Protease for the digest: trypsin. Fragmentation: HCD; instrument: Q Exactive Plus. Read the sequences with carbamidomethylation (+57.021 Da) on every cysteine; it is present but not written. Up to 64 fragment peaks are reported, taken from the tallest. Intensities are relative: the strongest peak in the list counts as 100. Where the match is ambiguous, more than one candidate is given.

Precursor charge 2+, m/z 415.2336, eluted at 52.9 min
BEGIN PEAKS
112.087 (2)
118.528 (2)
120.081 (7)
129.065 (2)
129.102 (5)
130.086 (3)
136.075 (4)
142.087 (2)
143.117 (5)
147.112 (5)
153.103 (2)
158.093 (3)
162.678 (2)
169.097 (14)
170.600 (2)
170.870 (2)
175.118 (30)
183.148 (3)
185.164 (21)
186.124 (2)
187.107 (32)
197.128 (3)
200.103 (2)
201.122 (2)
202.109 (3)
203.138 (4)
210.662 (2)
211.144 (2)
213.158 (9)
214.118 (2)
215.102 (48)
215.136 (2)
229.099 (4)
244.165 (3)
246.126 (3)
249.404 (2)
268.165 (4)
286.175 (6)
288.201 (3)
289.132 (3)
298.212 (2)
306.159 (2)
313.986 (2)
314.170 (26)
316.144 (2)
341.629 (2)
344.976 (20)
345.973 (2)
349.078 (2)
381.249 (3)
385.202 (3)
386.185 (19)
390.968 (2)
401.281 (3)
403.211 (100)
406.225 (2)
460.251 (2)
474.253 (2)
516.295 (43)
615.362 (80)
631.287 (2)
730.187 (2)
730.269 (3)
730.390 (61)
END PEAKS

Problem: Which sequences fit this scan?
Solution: VDVIPMR - firm, 99%

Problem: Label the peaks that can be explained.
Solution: 112.087 is immonium R-NH3 | 158.093 is y1-NH3 | 175.118 is y1 | 183.148 is int. IP-CO | 185.164 is int. VI-CO | 187.107 is a2 | 211.144 is int. IP | 213.158 is int. VI | 215.102 is b2 | 229.099 is int. PM | 286.175 is a3 | 289.132 is y2-NH3 | 306.159 is y2 | 314.170 is b3 | 385.202 is y3-H2O | 386.185 is y3-NH3 | 403.211 is y3 | 406.225 is prec-H2O^2+ | 516.295 is y4 | 615.362 is y5 | 730.390 is y6

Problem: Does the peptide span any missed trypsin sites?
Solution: None present.

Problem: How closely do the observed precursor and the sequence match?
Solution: Error in ppm: -0.1 (calculated m/z 415.2337).

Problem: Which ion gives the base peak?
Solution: You are looking at y3 at m/z 403.211, which corresponds to the last 3 residues (PMR), charge 1+.